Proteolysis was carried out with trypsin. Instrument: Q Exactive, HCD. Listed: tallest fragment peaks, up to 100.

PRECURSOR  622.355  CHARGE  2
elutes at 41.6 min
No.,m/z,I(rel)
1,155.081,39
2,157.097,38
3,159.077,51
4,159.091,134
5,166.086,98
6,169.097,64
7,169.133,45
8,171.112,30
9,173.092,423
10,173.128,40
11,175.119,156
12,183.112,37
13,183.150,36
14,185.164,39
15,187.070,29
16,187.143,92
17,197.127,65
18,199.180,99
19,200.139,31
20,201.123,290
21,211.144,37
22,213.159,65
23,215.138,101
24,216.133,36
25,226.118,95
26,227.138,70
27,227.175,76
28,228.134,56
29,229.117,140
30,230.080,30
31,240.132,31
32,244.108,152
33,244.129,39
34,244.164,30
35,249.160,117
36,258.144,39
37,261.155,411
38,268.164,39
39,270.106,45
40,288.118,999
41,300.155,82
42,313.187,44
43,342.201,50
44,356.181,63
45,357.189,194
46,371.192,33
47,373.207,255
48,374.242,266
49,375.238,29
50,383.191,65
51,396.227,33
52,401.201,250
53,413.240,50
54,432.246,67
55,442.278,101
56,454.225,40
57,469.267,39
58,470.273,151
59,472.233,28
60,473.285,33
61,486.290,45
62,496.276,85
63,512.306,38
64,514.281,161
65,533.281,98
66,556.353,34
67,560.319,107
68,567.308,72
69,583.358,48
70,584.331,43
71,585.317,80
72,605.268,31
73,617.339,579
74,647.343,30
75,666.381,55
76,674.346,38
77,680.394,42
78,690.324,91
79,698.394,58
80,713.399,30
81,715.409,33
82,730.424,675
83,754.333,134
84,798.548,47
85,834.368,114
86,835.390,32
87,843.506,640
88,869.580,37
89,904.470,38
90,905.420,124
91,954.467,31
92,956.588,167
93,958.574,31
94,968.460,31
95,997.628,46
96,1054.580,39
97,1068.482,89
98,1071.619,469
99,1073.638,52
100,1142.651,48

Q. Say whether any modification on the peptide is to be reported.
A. No, none.

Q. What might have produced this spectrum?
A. TADILLGWINK
Match confidence: firm, 99%

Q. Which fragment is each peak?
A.
155.081 b2-H2O
159.077 AD-CO internal
159.091 immonium W
171.112 LG internal
173.092 b2
187.070 AD internal
199.180 IL-CO internal
200.139 IN-CO internal
201.123 DI-CO internal
227.175 IL internal
228.134 IN internal
229.117 DI internal
244.108 GW internal
244.129 y2-NH3
261.155 y2
270.106 b3-H2O
288.118 b3
300.155 ADI internal
342.201 DIL internal
357.189 LGW internal
373.207 a4
374.242 y3
383.191 b4-H2O
401.201 b4
413.240 ADIL internal
470.273 LLGW internal
486.290 a5
496.276 b5-H2O
514.281 b5
560.319 y4
617.339 y5
666.381 b7-H2O
713.399 y6-NH3
730.424 y6
843.506 y7
956.588 y8
1054.580 y9-NH3
1071.619 y9
1142.651 y10

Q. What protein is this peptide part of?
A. Sulfhydryl oxidase (LOC104230639, A0A1U7WPE1, Nicotiana sylvestris), residues 161 to 171 (not unique: other genes encoding it, 2).

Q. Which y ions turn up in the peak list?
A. y2, y3, y4, y5, y6, y7, y8, y9 and y10.

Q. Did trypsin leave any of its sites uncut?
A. No missed sites.